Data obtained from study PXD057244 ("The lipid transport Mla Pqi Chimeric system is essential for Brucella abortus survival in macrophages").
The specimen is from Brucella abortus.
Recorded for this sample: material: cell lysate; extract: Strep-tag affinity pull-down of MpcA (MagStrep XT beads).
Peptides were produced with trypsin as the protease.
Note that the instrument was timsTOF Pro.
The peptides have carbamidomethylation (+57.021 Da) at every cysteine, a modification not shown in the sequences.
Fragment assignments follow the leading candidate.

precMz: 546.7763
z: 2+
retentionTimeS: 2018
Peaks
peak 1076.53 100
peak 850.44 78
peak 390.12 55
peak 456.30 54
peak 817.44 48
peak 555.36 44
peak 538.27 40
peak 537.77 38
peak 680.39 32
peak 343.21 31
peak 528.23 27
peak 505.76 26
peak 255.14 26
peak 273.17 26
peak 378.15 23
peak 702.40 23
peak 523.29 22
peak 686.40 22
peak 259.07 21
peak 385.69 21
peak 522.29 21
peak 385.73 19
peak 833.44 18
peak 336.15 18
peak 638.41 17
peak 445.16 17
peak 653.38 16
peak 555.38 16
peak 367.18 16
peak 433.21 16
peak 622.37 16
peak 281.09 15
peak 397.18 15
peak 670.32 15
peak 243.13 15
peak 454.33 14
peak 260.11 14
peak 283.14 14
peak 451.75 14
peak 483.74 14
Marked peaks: 343.21 y3; 456.30 y4; 555.36 y5; 686.40 y6; 817.44 y7; 259.07 b2-NH3; 390.12 b3-NH3; 537.77 prec-H2O²⁺; 538.27 prec-H2O²⁺+i
Putative IDs:
1. QM(+15.99)MMVLAPR (toss-up, 55%)
2. QMM(+15.99)MVLAPR (long shot, 30%)
The doubt is over which residue is modified.
Protein match: Translation initiation factor IF-3 (infC, P0A3L0)
Location: 170-178
Protein's organism: Brucella abortus
Neutral mass: 1091.538 Da